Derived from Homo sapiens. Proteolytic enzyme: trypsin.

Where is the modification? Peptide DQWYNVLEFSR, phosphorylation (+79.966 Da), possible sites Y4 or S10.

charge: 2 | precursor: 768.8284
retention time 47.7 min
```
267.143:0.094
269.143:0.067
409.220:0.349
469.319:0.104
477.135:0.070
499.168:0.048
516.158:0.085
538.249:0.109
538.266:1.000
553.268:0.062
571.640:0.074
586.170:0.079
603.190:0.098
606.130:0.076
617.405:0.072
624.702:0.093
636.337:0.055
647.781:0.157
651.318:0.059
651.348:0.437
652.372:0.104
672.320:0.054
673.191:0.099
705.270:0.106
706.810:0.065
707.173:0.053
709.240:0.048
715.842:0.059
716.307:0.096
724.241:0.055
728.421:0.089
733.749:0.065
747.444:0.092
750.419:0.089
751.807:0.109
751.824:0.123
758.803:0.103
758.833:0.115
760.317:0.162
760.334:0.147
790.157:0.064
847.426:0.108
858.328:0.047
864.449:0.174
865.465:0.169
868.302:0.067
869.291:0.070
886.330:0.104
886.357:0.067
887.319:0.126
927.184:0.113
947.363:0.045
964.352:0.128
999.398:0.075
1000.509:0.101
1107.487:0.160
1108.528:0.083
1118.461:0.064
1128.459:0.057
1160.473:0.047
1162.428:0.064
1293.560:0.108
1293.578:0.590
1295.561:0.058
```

Position of the modification: Y4. Written out: DQWY[Phospho]NVLEFSR. y3 at 409.220, y4 at 538.266 and y5 at 651.348 will fit Y4 but will not fit S10.

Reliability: confident
Fragment assignments: 409.220 -> y3 | 538.266 -> y4 | 651.348 -> y5 | 673.191 -> b4 | 750.419 -> y6 | 760.317 -> parent-NH3 2+ | 847.426 -> y7-NH3 | 864.449 -> y7 | 868.302 -> b6-H2O | 869.291 -> b6-NH3 | 886.330 -> b6 | 999.398 -> b7 | 1107.487 -> y8 | 1128.459 -> b8 | 1293.560 -> y9